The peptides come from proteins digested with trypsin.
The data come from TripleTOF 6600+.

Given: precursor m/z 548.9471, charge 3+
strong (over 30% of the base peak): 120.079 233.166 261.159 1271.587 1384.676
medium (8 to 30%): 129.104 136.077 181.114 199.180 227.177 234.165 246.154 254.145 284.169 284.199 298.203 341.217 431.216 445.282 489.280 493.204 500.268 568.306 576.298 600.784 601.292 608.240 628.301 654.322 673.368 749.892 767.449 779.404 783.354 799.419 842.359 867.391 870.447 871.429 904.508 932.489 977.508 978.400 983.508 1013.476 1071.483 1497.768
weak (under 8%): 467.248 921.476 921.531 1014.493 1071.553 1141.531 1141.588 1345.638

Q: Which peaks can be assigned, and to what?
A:
* 246.154 = y2
* 779.404 = y6
* 600.784 = y9²⁺
* 1271.587 = y10
* 1384.676 = y11
* 1497.768 = y12
* 261.159 = b2
* 445.282 = b4
* 1141.588 = b9
* 977.508 = b8-NH3
* 233.166 = a2
* 199.180 = LI-CO internal
* 227.177 = LI internal
* 120.079 = imm. F
* 136.077 = imm. Y

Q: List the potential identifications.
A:
- FLIAEEYKFEEAR [very strong, 99%]